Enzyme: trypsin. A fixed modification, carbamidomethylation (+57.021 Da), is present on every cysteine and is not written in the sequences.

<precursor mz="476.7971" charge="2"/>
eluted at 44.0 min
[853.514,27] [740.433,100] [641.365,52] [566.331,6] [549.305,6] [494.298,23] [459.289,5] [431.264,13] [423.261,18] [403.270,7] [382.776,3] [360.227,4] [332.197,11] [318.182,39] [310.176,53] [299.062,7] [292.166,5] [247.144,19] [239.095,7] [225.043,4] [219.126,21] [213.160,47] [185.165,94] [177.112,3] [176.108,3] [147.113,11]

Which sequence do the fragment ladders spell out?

In neutral form, the 2+ precursor at m/z 476.7971 has a mass of 951.580 Da.

Reading from the C-terminal end, the y series starts at water plus a proton (19.018):
y1 147.113: +128.095 = K
y2 310.176: +163.063 = Y
y3 423.261: +113.085 = L/I
y4 494.298: +71.037 = A
y5 641.365: +147.067 = F
y6 740.433: +99.068 = V
y7 853.514: +113.081 = L/I
From: last y ion; to: whole peptide (MH+); difference: 99.07 = V

The peptide comes out as VLVFALYK, calculated mass 951.579 Da. The steps do not tell L from I, so the letters chosen there are not shown by the ladders.

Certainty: secure, 99%
Fragment annotation: 147.113 (y1), 310.176 (y2), 423.261 (y3), 494.298 (y4), 641.365 (y5), 740.433 (y6), 853.514 (y7), 213.160 (b2), 292.166 (y2-H2O), 185.165 (a2), 247.144 (internal VF), 318.182 (internal VFA), 332.197 (internal FAL), 360.227 (internal LVF), 431.264 (internal LVFA)